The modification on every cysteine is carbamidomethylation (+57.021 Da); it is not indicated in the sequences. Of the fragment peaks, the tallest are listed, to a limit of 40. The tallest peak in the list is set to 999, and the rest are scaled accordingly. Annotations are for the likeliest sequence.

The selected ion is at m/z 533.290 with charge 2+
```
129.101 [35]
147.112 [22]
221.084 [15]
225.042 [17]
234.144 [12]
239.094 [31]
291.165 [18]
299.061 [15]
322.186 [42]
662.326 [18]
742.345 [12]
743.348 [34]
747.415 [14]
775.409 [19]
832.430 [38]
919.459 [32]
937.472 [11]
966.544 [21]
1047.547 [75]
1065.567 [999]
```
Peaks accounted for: 147.112 (y1 +K), 234.144 (y2 +S), 291.165 (y3 +G), 662.326 (b6), 775.409 (b7 +L), 832.430 (b8 +G), 919.459 (b9 +S), 129.101 (y1-H2O), 747.415 (a7), 1065.567 (precursor)
Best candidate: RLMSSSLGSK
Chance of being right: 0.90
Alternative assignments: n/a
Modifications: none | Calculated monoisotopic mass: 1064.5648 Da | Matched intensity: 82% | Bonds covered: 4 of 9 | Protein match: CLIP-associating protein 1 (Clasp1, Q80TV8) | Species: Mus musculus | Measured neutral mass: 1064.565 Da

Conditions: organism=Mus musculus. Experimental condition: strain: GC-1 spermatogonial cell line; material: cell lysate; genotype: Flag-SENP8 overexpression; extract: anti-Flag immunoprecipitation, in-gel digest. Proteins were proteolysed with trypsin. Instrument | Orbitrap Fusion Lumos. The software merged each recognised isotope cluster into one peak at charge 1.